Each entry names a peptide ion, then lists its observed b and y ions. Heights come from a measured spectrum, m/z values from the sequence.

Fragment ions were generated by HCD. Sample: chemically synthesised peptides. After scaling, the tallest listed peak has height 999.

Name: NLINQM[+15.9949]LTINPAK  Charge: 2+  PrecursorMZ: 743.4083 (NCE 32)
```text
m/z=147.1128; i=130; id=y1
m/z=218.1499; i=80; id=y2
m/z=228.1343; i=999; id=b2
m/z=315.2027; i=699; id=y3
m/z=341.2183; i=470; id=b3
m/z=429.2456; i=500; id=y4
m/z=455.2613; i=30; id=b4
m/z=516.2813; i=40; id=y9++
m/z=542.3297; i=150; id=y5
m/z=573.3028; i=60; id=y10++
m/z=583.3198; i=40; id=b5
m/z=629.8448; i=20; id=y11++
m/z=643.3774; i=310; id=y6
m/z=730.3552; i=30; id=b6
m/z=756.4614; i=280; id=y7
m/z=843.4393; i=10; id=b7
m/z=903.4968; i=220; id=y8
m/z=944.4870; i=30; id=b8
m/z=1031.5554; i=130; id=y9
m/z=1145.5983; i=490; id=y10
m/z=1258.6824; i=150; id=y11
```

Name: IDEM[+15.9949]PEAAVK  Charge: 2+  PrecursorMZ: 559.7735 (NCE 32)
```text
m/z=147.1128; i=120; id=y1
m/z=229.1183; i=310; id=b2
m/z=246.1812; i=50; id=y2
m/z=307.6790; i=80; id=y6++
m/z=317.2183; i=70; id=y3
m/z=358.1609; i=220; id=b3
m/z=381.1967; i=50; id=y7++
m/z=388.2554; i=130; id=y4
m/z=445.7180; i=20; id=y8++
m/z=503.2315; i=10; id=y9++
m/z=505.1963; i=60; id=b4
m/z=517.2980; i=40; id=y5
m/z=614.3508; i=999; id=y6
m/z=761.3862; i=150; id=y7
m/z=890.4288; i=150; id=y8
m/z=1005.4557; i=290; id=y9
```

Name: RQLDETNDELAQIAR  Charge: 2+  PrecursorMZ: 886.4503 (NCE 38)
```text
m/z=175.1190; i=729; id=y1
m/z=246.1561; i=130; id=y2
m/z=285.1670; i=100; id=b2
m/z=359.2401; i=150; id=y3
m/z=398.2510; i=130; id=b3
m/z=486.7227; i=150; id=b8++
m/z=487.2987; i=90; id=y4
m/z=513.2780; i=999; id=b4
m/z=551.2440; i=140; id=b9++
m/z=558.3358; i=120; id=y5
m/z=607.7860; i=60; id=b10++
m/z=642.3206; i=200; id=b5
m/z=643.3046; i=60; id=b11++
m/z=671.4199; i=280; id=y6
m/z=743.3682; i=100; id=b6
m/z=800.4625; i=819; id=y7
m/z=857.4112; i=110; id=b7
m/z=915.4894; i=110; id=y8
m/z=972.4381; i=779; id=b8
m/z=1029.5323; i=80; id=y9
m/z=1101.4807; i=559; id=b9
m/z=1130.5801; i=230; id=y10
m/z=1214.5648; i=120; id=b10
m/z=1259.6227; i=470; id=y11
m/z=1285.6019; i=210; id=b11
m/z=1374.6495; i=150; id=y12
m/z=1413.6605; i=130; id=b12
m/z=1487.7336; i=140; id=y13
m/z=1597.7816; i=30; id=b14
m/z=1615.7922; i=80; id=y14
```

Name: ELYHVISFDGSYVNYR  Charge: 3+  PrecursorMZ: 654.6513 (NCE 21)
```text
m/z=175.1190; i=30; id=y1
m/z=243.1339; i=30; id=b2
m/z=276.1505; i=50; id=y4++
m/z=338.1823; i=80; id=y2
m/z=357.6821; i=250; id=y5++
m/z=401.1981; i=80; id=y6++
m/z=421.7240; i=20; id=b7++
m/z=429.7089; i=100; id=y7++
m/z=452.2252; i=559; id=y3
m/z=487.2223; i=50; id=y8++
m/z=495.2582; i=20; id=b8++
m/z=543.2562; i=30; id=b4
m/z=551.2936; i=999; id=y4
m/z=552.7717; i=120; id=b9++
m/z=560.7565; i=70; id=y9++
m/z=581.2824; i=110; id=b10++
m/z=604.2725; i=50; id=y10++
m/z=624.7984; i=80; id=b11++
m/z=642.3246; i=100; id=b5
m/z=706.3301; i=30; id=b12++
m/z=714.3569; i=629; id=y5
m/z=755.4086; i=240; id=b6
m/z=755.8643; i=20; id=b13++
m/z=801.3890; i=200; id=y6
m/z=842.4407; i=180; id=b7
m/z=858.4105; i=340; id=y7
m/z=860.4099; i=70; id=y14++
m/z=973.4374; i=200; id=y8
m/z=989.5091; i=50; id=b8
m/z=1104.5360; i=110; id=b9
m/z=1161.5575; i=80; id=b10
m/z=1207.5378; i=30; id=y10
m/z=1248.5895; i=110; id=b11
m/z=1411.6528; i=10; id=b12
```

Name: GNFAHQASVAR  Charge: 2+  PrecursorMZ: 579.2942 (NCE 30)
```text
m/z=172.0717; i=390; id=b2
m/z=175.1190; i=230; id=y1
m/z=319.1401; i=450; id=b3
m/z=384.7092; i=859; id=y7++
m/z=390.1772; i=110; id=b4
m/z=420.2278; i=390; id=y8++
m/z=432.2565; i=160; id=y4
m/z=493.7620; i=549; id=y9++
m/z=503.2936; i=549; id=y5
m/z=527.2361; i=280; id=b5
m/z=550.7834; i=90; id=y10++
m/z=631.3522; i=999; id=y6
m/z=655.2947; i=230; id=b6
m/z=768.4111; i=999; id=y7
m/z=839.4482; i=470; id=y8
m/z=986.5167; i=140; id=y9
```

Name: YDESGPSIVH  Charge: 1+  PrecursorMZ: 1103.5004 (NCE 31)
```text
m/z=156.0768; i=779; id=y1
m/z=255.1452; i=999; id=y2
m/z=279.0975; i=140; id=b2
m/z=368.2292; i=190; id=y3
m/z=408.1401; i=220; id=b3
m/z=495.1722; i=140; id=b4
m/z=552.3140; i=579; id=y5
m/z=609.3355; i=400; id=y6
m/z=696.3675; i=400; id=y7
m/z=736.2784; i=340; id=b7
m/z=825.4101; i=480; id=y8
m/z=849.3625; i=350; id=b8
m/z=948.4309; i=240; id=b9
```

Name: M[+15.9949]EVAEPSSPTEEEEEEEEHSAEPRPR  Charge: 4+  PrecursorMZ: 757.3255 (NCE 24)
```text
m/z=263.1664; i=40; id=y4++
m/z=277.0853; i=190; id=b2
m/z=376.1537; i=320; id=b3
m/z=447.1908; i=100; id=b4
m/z=475.2518; i=10; id=y8++
m/z=525.3256; i=20; id=y4
m/z=539.7731; i=10; id=y9++
m/z=575.2554; i=10; id=y14+++
m/z=576.2334; i=240; id=b5
m/z=604.2944; i=20; id=y10++
m/z=668.8157; i=40; id=y11++
m/z=727.3173; i=380; id=y18+++
m/z=733.3369; i=60; id=y12++
m/z=756.3280; i=110; id=y19+++
m/z=760.3182; i=20; id=b7
m/z=785.3387; i=20; id=y20+++
m/z=797.8582; i=80; id=y13++
m/z=817.6896; i=999; id=y21+++
m/z=847.3502; i=70; id=b8
m/z=860.7038; i=30; id=y22+++
m/z=862.3795; i=90; id=y14++
m/z=884.3828; i=30; id=y23+++
m/z=917.4056; i=20; id=y24+++
m/z=926.9008; i=90; id=y15++
m/z=991.4221; i=70; id=y16++
m/z=1041.9459; i=60; id=y17++
m/z=1090.4723; i=170; id=y18++
m/z=1133.9884; i=50; id=y19++
m/z=1177.5044; i=30; id=y20++
m/z=1226.0308; i=90; id=y21++
```